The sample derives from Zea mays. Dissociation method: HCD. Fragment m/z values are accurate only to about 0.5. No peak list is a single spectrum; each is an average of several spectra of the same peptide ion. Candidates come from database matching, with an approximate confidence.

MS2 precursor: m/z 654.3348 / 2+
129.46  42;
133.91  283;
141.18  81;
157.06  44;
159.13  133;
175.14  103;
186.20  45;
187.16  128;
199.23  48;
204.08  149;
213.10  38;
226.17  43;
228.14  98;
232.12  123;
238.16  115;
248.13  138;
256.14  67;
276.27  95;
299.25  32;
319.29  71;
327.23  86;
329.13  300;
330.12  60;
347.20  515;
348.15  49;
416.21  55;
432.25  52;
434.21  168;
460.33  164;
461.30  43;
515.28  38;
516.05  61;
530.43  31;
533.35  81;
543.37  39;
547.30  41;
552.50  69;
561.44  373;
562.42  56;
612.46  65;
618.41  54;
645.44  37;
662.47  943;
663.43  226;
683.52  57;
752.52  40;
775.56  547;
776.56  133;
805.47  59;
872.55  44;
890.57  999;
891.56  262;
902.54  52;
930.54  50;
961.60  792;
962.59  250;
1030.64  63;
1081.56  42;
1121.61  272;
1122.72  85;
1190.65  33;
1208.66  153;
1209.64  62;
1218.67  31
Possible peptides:
#1 VSC[+57.0215]ADITTLATR: 0.99
Modified residues: carbamidomethylation on C3
Chemical formula: C53H94N16O20S
Calculated mass: 1306.6551 Da
Fragment annotation:
129.46  42 ?;
133.91  283 ?;
141.18  81 ?;
157.06  44 ?;
159.13  133 a2;
175.14  103 y1;
186.20  45 ?;
187.16  128 b2;
199.23  48 ?;
204.08  149 ?;
213.10  38 ?;
226.17  43 ?;
228.14  98 ?;
232.12  123 ?;
238.16  115 ?;
248.13  138 ?;
256.14  67 ?;
276.27  95 y2;
299.25  32 ?;
319.29  71 a3;
327.23  86 ?;
329.13  300 b3-18;
330.12  60 ?;
347.20  515 b3 or y3;
348.15  49 ?;
416.21  55 ?;
432.25  52 ?;
434.21  168 ?;
460.33  164 y4;
461.30  43 y4+i;
515.28  38 b5-18;
516.05  61 ?;
530.43  31 ?;
533.35  81 b5;
543.37  39 y5-18;
547.30  41 ?;
552.50  69 ?;
561.44  373 y5;
562.42  56 y5+i;
612.46  65 ?;
618.41  54 a6;
645.44  37 ?;
662.47  943 y6;
663.43  226 y6+i;
683.52  57 ?;
752.52  40 ?;
775.56  547 y7;
776.56  133 y7+i;
805.47  59 ?;
872.55  44 y8-18;
890.57  999 y8;
891.56  262 y8+i;
902.54  52 ?;
930.54  50 ?;
961.60  792 y9;
962.59  250 y9+i;
1030.64  63 ?;
1081.56  42 ?;
1121.61  272 y10;
1122.72  85 y10+i;
1190.65  33 y11-18;
1208.66  153 y11;
1209.64  62 y11+i;
1218.67  31 ?